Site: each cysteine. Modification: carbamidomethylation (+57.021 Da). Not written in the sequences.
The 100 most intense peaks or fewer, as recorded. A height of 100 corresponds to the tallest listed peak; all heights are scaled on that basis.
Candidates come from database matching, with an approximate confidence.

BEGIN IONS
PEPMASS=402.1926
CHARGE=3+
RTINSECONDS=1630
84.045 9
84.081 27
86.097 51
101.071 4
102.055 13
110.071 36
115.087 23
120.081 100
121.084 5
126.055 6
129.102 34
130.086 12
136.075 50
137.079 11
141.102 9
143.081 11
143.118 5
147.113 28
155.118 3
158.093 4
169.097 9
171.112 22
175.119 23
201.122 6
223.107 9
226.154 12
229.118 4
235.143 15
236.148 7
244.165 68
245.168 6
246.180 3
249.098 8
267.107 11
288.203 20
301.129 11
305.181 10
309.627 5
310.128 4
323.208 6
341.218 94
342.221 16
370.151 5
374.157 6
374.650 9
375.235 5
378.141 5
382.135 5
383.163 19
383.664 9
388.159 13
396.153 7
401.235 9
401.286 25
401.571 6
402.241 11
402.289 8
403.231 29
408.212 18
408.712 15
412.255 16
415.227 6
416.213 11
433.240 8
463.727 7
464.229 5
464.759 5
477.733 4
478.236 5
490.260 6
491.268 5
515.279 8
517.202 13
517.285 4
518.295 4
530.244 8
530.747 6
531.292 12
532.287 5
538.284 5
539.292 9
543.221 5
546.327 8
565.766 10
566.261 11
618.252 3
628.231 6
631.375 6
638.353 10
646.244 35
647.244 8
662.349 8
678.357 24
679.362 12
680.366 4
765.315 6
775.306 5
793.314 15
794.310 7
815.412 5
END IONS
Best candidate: SYHEEFAPPK [0.99]
Elemental formula: C56H77N13O17; Theoretical neutral mass: 1203.5560 Da; Mass error: -0.1 ppm; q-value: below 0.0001; Neutral mass: 1203.556 Da; Order taken from the database: S1-Y2
What each peak is:
147.113	y(1)
244.165	y(2)
341.218	y(3)
171.112	y(3)^2+
412.255	y(4)
477.733	y(8)^2+
388.159	b(3)
517.202	b(4)
646.244	b(5)
793.314	b(6)
129.102	y(1)-H2O
130.086	y(1)-NH3
226.154	y(2)-H2O
323.208	y(3)-H2O
370.151	b(3)-H2O
628.231	b(5)-H2O
775.306	b(6)-H2O
223.107	a(2)
618.252	a(5)
765.315	a(6)
141.102	int AP-CO
169.097	int AP
249.098	int HE-H2O
267.107	int HE
301.129	int YH
378.141	int HEE-H2O
396.153	int HEE
543.221	int HEEF
84.045	immonium E-H2O
84.081	immonium K-NH3
102.055	immonium E
110.071	immonium H
120.081	immonium F
136.075	immonium Y
121.084	immonium F isotope
137.079	immonium Y isotope
245.168	y(2) isotope
342.221	y(3) isotope
647.244	b(5) isotope
794.310	b(6) isotope

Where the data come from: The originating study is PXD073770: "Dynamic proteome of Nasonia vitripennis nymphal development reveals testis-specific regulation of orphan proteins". Sample organism: Nasonia vitripennis. Cleavage enzyme: trypsin. The peptides were measured on Q Exactive HF.